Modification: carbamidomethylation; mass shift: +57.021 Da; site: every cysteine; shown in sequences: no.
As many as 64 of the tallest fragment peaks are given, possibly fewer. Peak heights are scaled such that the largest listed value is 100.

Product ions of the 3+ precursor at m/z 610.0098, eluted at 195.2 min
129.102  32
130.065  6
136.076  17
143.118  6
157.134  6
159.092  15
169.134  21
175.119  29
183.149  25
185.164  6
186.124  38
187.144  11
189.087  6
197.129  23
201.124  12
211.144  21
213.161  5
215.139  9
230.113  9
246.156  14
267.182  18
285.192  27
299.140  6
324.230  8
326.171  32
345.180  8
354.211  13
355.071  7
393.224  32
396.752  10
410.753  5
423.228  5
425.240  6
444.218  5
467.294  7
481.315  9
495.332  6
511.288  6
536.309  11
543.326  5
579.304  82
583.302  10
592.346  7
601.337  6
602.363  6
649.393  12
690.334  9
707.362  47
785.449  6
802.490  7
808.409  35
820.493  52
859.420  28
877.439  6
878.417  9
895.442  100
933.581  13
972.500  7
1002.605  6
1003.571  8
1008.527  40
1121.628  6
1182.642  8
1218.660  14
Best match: GKVPVEPLLSTQWFAR
Posterior probability: 99%
Formula: C86H134N22O22; Monoisotopic mass: 1827.0043 Da; Error: +1.8 ppm; Explained intensity: 77%; Cleavages seen: 13 of 15; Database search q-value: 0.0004; Residues whose order the peaks leave open: G1-K2, P4-V5
Ion assignments:
129.102  32 = unassigned
130.065  6 = unassigned
136.076  17 = unassigned
143.118  6 = unassigned
157.134  6 = unassigned
159.092  15 = imm. W
169.134  21 = int. VP-CO
175.119  29 = y1+
183.149  25 = int. PL-CO
185.164  6 = unassigned
186.124  38 = b2+
187.144  11 = unassigned
189.087  6 = int. ST
197.129  23 = int. VP
201.124  12 = int. LS
211.144  21 = int. PL
213.161  5 = unassigned
215.139  9 = unassigned
230.113  9 = int. TQ
246.156  14 = y2+
267.182  18 = b3-H2O+
285.192  27 = b3+
299.140  6 = unassigned
324.230  8 = int. PLL
326.171  32 = int. PVE
345.180  8 = unassigned
354.211  13 = b7++
355.071  7 = unassigned
393.224  32 = y3+
396.752  10 = unassigned
410.753  5 = b8++
423.228  5 = unassigned
425.240  6 = int. VPVE
444.218  5 = unassigned
467.294  7 = b9++
481.315  9 = b5+
495.332  6 = unassigned
511.288  6 = unassigned
536.309  11 = int. PVEPL
543.326  5 = unassigned
579.304  82 = y4+
583.302  10 = unassigned
592.346  7 = b6-H2O+
601.337  6 = unassigned
602.363  6 = unassigned
649.393  12 = int. PVEPLL
690.334  9 = y5-NH3+
707.362  47 = y5+
785.449  6 = unassigned
802.490  7 = b8-H2O+
808.409  35 = y6+
820.493  52 = b8+
859.420  28 = unassigned
877.439  6 = y7-H2O+
878.417  9 = y7-NH3+
895.442  100 = y7+
933.581  13 = b9+
972.500  7 = unassigned
1002.605  6 = b10-H2O+
1003.571  8 = unassigned
1008.527  40 = y8+
1121.628  6 = unassigned
1182.642  8 = unassigned
1218.660  14 = y10+

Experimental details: The digest was prepared with trypsin. Data were collected with HCD fragmentation on Q Exactive.